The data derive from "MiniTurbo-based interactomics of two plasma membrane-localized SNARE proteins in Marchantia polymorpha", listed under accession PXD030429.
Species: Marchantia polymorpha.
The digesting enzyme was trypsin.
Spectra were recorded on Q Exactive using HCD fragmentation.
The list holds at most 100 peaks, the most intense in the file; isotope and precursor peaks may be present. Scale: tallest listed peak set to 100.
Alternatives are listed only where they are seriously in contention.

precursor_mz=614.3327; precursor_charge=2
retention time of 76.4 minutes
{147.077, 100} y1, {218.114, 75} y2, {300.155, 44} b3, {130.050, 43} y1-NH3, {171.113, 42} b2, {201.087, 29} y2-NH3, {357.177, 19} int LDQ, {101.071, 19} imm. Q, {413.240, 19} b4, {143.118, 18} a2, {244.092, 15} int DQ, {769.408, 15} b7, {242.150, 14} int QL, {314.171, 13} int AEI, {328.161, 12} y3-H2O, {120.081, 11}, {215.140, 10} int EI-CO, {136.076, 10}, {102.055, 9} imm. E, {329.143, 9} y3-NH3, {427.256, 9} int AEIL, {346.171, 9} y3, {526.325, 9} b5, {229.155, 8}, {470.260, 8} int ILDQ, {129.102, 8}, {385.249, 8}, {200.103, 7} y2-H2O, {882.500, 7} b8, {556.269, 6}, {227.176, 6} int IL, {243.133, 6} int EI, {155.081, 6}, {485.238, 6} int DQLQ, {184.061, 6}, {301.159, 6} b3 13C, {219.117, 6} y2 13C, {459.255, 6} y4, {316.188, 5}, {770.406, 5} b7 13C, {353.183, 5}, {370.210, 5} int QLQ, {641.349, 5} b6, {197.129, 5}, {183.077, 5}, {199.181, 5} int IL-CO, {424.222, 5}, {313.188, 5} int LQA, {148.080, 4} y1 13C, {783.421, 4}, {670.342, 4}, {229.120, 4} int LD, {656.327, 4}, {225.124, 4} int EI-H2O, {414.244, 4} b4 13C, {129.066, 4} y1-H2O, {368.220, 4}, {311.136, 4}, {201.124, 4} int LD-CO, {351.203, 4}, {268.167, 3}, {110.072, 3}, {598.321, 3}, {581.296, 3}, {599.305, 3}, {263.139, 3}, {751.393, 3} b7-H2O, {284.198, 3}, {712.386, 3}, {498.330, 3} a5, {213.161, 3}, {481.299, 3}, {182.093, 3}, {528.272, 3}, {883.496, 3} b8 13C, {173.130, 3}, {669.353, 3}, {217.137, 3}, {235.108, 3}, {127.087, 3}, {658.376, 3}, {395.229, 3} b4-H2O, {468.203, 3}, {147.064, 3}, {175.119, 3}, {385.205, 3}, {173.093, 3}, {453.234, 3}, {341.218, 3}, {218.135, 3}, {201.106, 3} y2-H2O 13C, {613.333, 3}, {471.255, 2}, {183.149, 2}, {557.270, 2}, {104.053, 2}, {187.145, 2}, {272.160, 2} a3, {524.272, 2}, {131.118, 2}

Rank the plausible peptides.
VAEILDQLQAQ
Conf.: very high, 99%

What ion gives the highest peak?
m/z 147.077 is identified as y1, representing the last residue (Q), charge 1+.

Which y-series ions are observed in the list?
y1, y2, y3 and y4.

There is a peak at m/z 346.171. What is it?
m/z 346.171 is due to y3, that is, the last 3 residues (QAQ), charge 1+.

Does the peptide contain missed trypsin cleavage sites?
Zero missed sites.